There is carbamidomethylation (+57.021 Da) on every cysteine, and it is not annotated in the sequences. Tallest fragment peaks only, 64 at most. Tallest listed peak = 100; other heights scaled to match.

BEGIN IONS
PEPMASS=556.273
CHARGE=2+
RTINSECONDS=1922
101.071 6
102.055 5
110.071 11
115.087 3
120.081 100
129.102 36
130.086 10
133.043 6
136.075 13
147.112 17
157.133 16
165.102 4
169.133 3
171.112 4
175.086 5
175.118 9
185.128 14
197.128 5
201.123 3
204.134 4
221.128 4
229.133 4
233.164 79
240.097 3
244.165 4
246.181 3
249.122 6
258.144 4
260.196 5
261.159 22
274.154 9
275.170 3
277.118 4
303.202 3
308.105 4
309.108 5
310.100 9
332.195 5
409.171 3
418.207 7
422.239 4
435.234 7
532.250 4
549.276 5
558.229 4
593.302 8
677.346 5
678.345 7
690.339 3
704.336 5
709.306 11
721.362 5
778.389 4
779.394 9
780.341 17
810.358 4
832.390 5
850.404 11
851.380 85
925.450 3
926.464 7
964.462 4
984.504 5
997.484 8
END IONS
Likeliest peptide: FIAACNPYR (almost certain)
Mods: only the fixed ones; Elemental formula: C50H74N14O13S; Monoisotopic mass: 1110.5280 Da; Share of listed intensity explained: 59%; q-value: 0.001; Measured neutral mass: 1110.531 Da; Order not shown by the fragments: P7-Y8
Annotation: 175.118 = y1; 435.234 = y3; 549.276 = y4; 709.306 = y5; 780.341 = y6; 851.380 = y7; 964.462 = y8; 261.159 = b2; 332.195 = b3; 418.207 = y3-17; 532.250 = y4-17; 233.164 = a2; 157.133 = internal-IA-28; 185.128 = internal-IA; 120.081 = imm. F; 133.043 = imm. C(cam); 136.075 = imm. Y

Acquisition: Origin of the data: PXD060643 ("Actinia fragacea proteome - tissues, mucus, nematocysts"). The sample material stems from Actinia fragacea. The sample: material: nematocysts; extract: SDT buffer protein extract, trypsin digest. Proteins were digested with trypsin. Recorded on Q Exactive HF.